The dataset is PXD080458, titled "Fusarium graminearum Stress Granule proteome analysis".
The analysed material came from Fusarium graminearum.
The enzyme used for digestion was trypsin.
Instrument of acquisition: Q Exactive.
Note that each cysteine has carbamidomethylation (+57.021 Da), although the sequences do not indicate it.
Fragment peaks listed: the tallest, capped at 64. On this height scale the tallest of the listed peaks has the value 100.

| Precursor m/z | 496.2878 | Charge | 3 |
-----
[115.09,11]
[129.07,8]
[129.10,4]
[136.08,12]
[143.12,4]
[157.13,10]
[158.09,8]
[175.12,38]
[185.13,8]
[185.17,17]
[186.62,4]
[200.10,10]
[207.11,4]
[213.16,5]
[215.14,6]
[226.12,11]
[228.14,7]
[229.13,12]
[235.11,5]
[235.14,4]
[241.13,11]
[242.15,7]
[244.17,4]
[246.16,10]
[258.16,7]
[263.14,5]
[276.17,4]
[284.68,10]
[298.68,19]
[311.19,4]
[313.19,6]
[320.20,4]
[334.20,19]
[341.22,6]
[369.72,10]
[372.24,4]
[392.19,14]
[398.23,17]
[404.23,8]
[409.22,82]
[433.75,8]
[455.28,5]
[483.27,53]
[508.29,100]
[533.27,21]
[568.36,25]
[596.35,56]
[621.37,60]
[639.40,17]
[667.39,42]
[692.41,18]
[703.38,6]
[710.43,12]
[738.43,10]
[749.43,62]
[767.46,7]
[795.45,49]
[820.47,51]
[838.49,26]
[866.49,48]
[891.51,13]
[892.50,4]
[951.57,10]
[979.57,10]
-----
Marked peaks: y1+ (175.12), y2+ (246.16), y3+ (409.22), y4+ (508.29), y5+ (621.37), y5++ (311.19), y6+ (692.41), y7+ (749.43), y8+ (820.47), y9+ (891.51), b2+ (258.16), b4+ (483.27), b5+ (596.35), b5++ (298.68), b6+ (667.39), b6++ (334.20), b7+ (738.43), b7++ (369.72), b8+ (795.45), b8++ (398.23), b9+ (866.49), b9++ (433.75), b10+ (979.57), y1-NH3+ (158.09), y2-NH3+ (229.13), y3-NH3+ (392.19), b2-NH3+ (241.13), a4+ (455.28), a5+ (568.36), a6+ (639.40), a7+ (710.43), a8+ (767.46), a9+ (838.49), a10+ (951.57), int AG (129.07), int LA-CO (157.13), int LA (185.13), int LV-CO (185.17), int AAG (200.10), int YA-CO (207.11), int LV (213.16), int PQ (226.12), int YA (235.11), int VY-CO (235.14), int QL (242.15), int VY (263.14), int QLA (313.19), int GALV (341.22), imm Y (136.08)
Suggested sequence: TRPQLAAGALVYAR - confident, 99%
Mods: none
Molecular formula: C66H111N21O18
Monoisotopic mass: 1485.8416 Da
Intensity explained: 91%
Backbone bonds with an ion: 11 of 13
Source protein: Ribosomal RNA-processing protein 40 (FUG_LOCUS55240, A0A4U9F230)
Position in protein: 161-174
Species: Gibberella zeae
Order not shown by the fragments: T1-R2, P3-Q4